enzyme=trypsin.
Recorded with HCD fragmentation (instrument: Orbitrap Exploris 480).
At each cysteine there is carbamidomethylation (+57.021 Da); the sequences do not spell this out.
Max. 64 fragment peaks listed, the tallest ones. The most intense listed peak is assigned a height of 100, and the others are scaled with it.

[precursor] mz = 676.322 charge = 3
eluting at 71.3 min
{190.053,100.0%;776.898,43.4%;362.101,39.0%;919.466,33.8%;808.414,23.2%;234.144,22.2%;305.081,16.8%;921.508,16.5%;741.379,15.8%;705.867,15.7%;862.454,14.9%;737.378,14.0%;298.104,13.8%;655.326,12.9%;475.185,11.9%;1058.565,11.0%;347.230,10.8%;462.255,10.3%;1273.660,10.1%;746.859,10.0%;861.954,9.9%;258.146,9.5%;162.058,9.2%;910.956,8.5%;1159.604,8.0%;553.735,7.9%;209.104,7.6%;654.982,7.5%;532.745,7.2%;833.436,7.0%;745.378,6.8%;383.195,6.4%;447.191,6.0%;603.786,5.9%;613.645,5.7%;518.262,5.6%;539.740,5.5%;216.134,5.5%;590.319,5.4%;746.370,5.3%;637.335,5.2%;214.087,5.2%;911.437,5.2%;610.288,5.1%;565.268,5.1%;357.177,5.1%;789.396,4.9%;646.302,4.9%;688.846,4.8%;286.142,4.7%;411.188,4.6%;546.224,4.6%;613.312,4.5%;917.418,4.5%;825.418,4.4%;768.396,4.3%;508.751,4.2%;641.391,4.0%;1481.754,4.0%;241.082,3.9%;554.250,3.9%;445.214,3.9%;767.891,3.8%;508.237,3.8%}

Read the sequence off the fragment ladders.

Precursor m/z 676.322, charge 3+, neutral mass 2025.944 Da.

y ions, from the C-terminus, starting at water plus a proton (19.018):
y2 234.144: +215.126 = perhaps K + S (order unknown)
y3 347.230: +113.086 = L/I
y4 462.255: +115.025 = D
y5 590.319: +128.064 = Q
y6 737.378: +147.059 = F
y7 808.414: +71.036 = A
y8 921.508: +113.094 = L/I
y9 1058.565: +137.057 = H
y10 1159.604: +101.039 = T
y11 1273.660: +114.056 = N
y13 1481.754: +208.094 = perhaps A + H (order unknown)
Last y -> MH+ (whole peptide): 545.20 = a stretch of undetermined residues

In the b series, reading runs from the N-terminus and begins at a proton (1.007):
b1 190.053: +189.046 = M(+15.99) with the terminal +42.01
b2 305.081: +115.028 = D
b3 362.101: +57.020 = G
b4 475.185: +113.084 = L/I
b5 546.224: +71.039 = A

Result: (+42.01)-M(+15.99)DGLA<gap 208.094>NTHLAFQDL<gap 215.126>, incomplete where a mass is shown. L = Leu or Ile.

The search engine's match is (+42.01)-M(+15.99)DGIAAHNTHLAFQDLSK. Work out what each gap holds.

208.094: AH, 208.096 by calculation
215.126: SK, 215.127 by calculation
Whole peptide: calculated 2025.958 Da, measured 2025.944.

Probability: 0.90
Peak labels:
190.053 → b1+
776.898 → y14++
362.101 → b3+
919.466 → y17++
808.414 → y7+
234.144 → y2+
305.081 → b2+
921.508 → y8+
741.379 → y13++
705.867 → y12++
862.454 → y16++ M+1
737.378 → y6+
298.104 → b3-CH4SO+
475.185 → b4+
1058.565 → y9+
347.230 → y3+
462.255 → y4+
1273.660 → y11+
861.954 → y16++
162.058 → a1+
910.956 → y17-NH3++
1159.604 → y10+
553.735 → b10++
209.104 → internal-AH
833.436 → y15++
447.191 → a4+
613.645 → y17+++ M+1
216.134 → y2-H2O+
590.319 → y5+
637.335 → y11++
610.288 → b11++
357.177 → internal-QDL
286.142 → internal-DGI
411.188 → b4-CH4SO+
546.224 → b5+
613.312 → y17+++
768.396 → y14-NH3++
1481.754 → y13+
241.082 → b2-CH4SO+
767.891 → y14-H2O++